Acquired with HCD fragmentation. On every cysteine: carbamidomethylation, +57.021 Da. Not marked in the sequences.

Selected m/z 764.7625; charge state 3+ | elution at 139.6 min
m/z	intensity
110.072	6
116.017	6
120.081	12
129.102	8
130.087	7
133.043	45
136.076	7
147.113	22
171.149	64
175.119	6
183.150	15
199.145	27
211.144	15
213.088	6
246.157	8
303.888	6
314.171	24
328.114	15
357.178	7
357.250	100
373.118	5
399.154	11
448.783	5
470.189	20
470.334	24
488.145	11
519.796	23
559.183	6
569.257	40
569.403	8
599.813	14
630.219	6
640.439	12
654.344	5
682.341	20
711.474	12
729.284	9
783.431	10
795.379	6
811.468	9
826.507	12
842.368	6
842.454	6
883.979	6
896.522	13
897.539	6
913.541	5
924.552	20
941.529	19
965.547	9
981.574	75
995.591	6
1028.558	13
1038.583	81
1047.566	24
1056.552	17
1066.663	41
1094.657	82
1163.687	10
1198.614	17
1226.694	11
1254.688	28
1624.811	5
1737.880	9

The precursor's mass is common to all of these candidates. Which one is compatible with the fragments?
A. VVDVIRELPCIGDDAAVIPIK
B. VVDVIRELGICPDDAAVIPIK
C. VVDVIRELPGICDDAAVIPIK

Choice B, VVDVIRELGICPDDAAVIPIK.

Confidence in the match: almost certain, 99%
Peaks accounted for: y1 (147.113); y3 (357.250); y4 (470.334); y5 (569.403); y6 (640.439); y7 (711.474); y8 (826.507); y9 (941.529); y10 (1038.583); y10++ (519.796); y11 (1198.614); y11++ (599.813); y16++ (883.979); y19++ (1047.566); b2 (199.145); b3 (314.171); b7 (811.468); b8 (924.552); b9 (981.574); b10 (1094.657); b11 (1254.688); y1-H2O (129.102); y1-NH3 (130.087); a2 (171.149); a10 (1066.663); a11 (1226.694); int IP-CO (183.150); int IP (211.144); int PD (213.088); int PDD (328.114); int DAAV (357.178); int CPD (373.118); int PDDA (399.154); int PDDAA (470.189); int CPDD (488.145); int PDDAAV (569.257); imm C(cam) (133.043)